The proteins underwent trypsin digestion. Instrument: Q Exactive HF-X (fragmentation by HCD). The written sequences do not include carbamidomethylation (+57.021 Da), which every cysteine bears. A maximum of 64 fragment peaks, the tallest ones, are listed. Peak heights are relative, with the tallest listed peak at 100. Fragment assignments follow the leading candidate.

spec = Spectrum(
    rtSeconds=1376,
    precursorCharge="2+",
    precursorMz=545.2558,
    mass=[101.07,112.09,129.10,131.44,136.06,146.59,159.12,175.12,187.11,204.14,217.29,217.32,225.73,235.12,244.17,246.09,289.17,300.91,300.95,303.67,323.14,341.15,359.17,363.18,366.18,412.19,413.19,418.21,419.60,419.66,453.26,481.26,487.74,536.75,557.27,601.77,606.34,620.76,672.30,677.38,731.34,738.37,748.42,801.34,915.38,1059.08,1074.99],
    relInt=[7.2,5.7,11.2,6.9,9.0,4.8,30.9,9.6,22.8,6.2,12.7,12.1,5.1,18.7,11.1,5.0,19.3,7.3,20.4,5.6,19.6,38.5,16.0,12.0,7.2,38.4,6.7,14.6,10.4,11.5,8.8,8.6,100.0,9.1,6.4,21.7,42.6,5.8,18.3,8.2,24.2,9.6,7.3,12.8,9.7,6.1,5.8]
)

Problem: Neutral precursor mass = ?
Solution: The expression (m/z − 1.00728) × 2 evaluates to 1088.497 Da.

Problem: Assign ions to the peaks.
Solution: 487.74 y8 2+; 731.34 y6; 289.17 y2; 672.30 b6; 359.17 b3; 418.21 y3; 801.34 b7; 915.38 b8; 175.12 y1; 366.18 y6 2+; 557.27 b5; 112.09 R-NH3 immonium

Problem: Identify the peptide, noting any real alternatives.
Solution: DSRPTDENR
Certainty: 99%
Other possibilities: none found

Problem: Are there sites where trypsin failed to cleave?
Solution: None were missed.

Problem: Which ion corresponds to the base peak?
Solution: m/z 487.74 is y8 2+: the last 8 residues (SRPTDENR), charge 2+.

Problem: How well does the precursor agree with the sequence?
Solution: Calculated m/z: 545.2496; error: +11.4 ppm.